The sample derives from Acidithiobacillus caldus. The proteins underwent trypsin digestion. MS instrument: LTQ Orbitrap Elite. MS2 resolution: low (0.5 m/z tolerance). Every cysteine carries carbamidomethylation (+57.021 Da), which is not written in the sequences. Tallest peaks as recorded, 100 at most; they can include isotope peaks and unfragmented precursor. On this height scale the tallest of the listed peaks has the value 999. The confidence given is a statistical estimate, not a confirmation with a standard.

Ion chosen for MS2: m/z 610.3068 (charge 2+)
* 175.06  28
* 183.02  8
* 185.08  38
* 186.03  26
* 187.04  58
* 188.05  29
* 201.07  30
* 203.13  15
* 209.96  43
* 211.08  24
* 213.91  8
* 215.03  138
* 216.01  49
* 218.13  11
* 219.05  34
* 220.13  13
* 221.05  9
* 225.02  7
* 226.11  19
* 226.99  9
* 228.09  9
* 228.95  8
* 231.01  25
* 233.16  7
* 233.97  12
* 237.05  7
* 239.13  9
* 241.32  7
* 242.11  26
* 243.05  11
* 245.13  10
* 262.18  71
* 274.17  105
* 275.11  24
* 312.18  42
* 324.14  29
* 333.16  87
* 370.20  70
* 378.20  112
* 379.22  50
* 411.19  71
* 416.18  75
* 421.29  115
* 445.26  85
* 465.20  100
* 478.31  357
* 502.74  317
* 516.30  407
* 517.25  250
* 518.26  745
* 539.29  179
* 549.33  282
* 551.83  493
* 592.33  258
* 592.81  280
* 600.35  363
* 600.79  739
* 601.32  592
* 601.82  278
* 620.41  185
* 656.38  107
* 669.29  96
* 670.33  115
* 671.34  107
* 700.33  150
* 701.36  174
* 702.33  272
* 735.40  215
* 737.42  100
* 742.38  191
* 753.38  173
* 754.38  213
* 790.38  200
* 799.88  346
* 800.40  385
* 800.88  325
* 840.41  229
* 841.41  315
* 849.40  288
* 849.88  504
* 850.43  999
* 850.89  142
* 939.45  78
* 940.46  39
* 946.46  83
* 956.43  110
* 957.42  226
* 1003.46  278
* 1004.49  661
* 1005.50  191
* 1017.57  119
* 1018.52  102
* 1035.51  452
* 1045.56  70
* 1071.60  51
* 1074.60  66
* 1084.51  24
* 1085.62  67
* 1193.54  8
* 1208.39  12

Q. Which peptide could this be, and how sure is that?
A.
1) ALGQDDAAGFVR (firm, 99%)

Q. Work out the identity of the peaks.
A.
y1+	175.06
b2+	185.08
b3+	242.11
y2+	274.17
b4+	370.20
y3+	421.29
y4+	478.31
y10++	518.26
y5+	549.33
b6+	600.35
precursor-H2O++	601.32
y6+	620.41
b7+	671.34
y7+	735.40
b8+	742.38
y8+	850.43
b10+	946.46
y10-H2O+ or a11+	1017.57
y10+	1035.51
b11+	1045.56

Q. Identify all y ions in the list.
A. y1, y2, y3, y4, y5, y6, y7, y8 and y10.

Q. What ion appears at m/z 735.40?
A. The ion at m/z 735.40 is y7+, corresponding to the last 7 residues (DAAGFVR), charge 1+.

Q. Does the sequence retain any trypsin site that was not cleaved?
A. No site was missed.

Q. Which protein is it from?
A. Dihydrolipoyl dehydrogenase (BAE27_09100, A0A1E7YM57), residues 394 to 405; the same sequence is also encoded elsewhere (other genes: 1).